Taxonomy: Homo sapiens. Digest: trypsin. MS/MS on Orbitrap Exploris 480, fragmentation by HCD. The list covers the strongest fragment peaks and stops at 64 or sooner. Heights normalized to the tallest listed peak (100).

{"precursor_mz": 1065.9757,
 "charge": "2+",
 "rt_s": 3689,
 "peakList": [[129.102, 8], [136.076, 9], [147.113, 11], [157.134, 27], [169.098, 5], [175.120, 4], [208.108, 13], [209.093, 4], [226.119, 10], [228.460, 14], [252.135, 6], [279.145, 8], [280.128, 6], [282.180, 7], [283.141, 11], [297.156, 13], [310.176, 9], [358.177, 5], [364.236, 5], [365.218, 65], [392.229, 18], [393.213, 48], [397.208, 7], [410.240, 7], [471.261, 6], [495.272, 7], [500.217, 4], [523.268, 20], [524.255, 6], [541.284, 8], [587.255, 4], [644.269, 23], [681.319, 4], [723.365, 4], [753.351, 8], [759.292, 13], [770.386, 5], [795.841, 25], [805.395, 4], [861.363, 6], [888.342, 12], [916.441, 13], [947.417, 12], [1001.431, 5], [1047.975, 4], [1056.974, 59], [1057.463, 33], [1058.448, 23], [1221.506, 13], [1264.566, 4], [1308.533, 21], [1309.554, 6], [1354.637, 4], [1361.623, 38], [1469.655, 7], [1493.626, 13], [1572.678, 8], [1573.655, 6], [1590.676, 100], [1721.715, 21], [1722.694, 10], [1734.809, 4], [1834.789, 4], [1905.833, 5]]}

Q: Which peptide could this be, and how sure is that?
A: QPAIMPGQSYGLEDGSCSYK (99%)

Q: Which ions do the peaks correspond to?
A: 147.113 -> y1 +K; 310.176 -> y2 +Y; 397.208 -> y3 +S; 500.217 -> y4 +C; 587.255 -> y5 +S; 644.269 -> y6 +G; 759.292 -> y7 +D; 888.342 -> y8 +E; 1001.431 -> y9 +L; 1058.448 -> y10 +G; 1221.506 -> y11 +Y; 1308.533 -> y12 +S; 1493.626 -> y14 +GQ; 1590.676 -> y15 +P; 795.841 -> y15++; 1721.715 -> y16 +M; 861.363 -> y16++; 1834.789 -> y17 +I; 1905.833 -> y18 +A; 226.119 -> b2 +QP; 297.156 -> b3 +A; 410.240 -> b4 +I; 541.284 -> b5 +M; 129.102 -> y1-H2O; 1572.678 -> y15-H2O; 1573.655 -> y15-NH3; 208.108 -> b2-H2O; 209.093 -> b2-NH3; 279.145 -> b3-H2O; 280.128 -> b3-NH3; 392.229 -> b4-H2O; 393.213 -> b4-NH3; 523.268 -> b5-H2O; 524.255 -> b5-NH3; 805.395 -> b8-H2O; 1354.637 -> b13-H2O; 1469.655 -> b14-H2O; 1056.974 -> p-H2O++; 1057.463 -> p-NH3++; 169.098 -> internal PA; 282.180 -> internal PAI; 283.141 -> internal PGQ; 136.076 -> Y immonium